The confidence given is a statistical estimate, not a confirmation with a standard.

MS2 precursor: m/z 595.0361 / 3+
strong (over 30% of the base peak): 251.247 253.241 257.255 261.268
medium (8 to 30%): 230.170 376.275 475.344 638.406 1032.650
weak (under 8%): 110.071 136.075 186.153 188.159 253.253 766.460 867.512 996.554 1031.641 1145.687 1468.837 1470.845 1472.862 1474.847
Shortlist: {"(+229.16)-SK(+229.16)IETQYVK(+229.16)": 0.90}
Monoisotopic mass: 1782.0860 Da; Intensity explained: 19%; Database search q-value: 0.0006; From protein: Proline-serine-threonine phosphatase interacting protein 2 (MGAL_10B020780, A0A8B6CUU3); Location: 48-56; Order not shown by the fragments: S1-I3
Peak annotations: y1 +K(+229.16) 376.275 | y2 +V 475.344 | y3 +Y 638.406 | y4 +Q 766.460 | y5 +T 867.512 | y6 +E 996.554 | b6 1145.687 | imm. Y 136.075 | whole tag 230.170

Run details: Source organism: Mytilus galloprovincialis. Proteolysis was carried out with trypsin. Instrument for these spectra: LTQ Orbitrap Elite.